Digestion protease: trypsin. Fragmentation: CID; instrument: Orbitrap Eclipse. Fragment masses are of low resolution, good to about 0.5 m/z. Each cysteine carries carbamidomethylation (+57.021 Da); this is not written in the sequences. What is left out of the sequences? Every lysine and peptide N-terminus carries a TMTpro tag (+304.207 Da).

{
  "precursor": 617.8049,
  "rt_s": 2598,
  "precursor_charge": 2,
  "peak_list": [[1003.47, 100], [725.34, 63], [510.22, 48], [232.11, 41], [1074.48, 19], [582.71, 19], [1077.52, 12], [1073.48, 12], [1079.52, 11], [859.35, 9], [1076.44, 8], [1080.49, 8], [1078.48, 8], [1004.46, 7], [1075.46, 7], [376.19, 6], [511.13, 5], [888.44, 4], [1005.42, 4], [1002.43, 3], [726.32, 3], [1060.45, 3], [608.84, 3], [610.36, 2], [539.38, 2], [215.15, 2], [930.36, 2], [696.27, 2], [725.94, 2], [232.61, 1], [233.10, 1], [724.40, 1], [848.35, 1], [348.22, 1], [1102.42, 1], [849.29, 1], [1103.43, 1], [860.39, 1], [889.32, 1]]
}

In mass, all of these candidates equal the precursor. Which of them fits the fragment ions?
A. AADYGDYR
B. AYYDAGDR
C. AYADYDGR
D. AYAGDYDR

Option: C; peptide: AYADYDGR. Compare the matched b and y ions: 5 for A, 7 for B, 12 for C and 7 for D.

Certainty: almost certain
Ion assignments: y2-NH3 = 215.15 | y2 = 232.11 | a1 = 348.22 | b1 = 376.19 | y4 = 510.22 | y4 isotope = 511.13 | b2 = 539.38 | prec-H2O²⁺ = 608.84 | b3 = 610.36 | b4 = 725.34 | y7 = 859.35 | b5 = 888.44 | b5 isotope = 889.32 | b6 = 1003.47 | b6 isotope = 1004.46 | b7 = 1060.45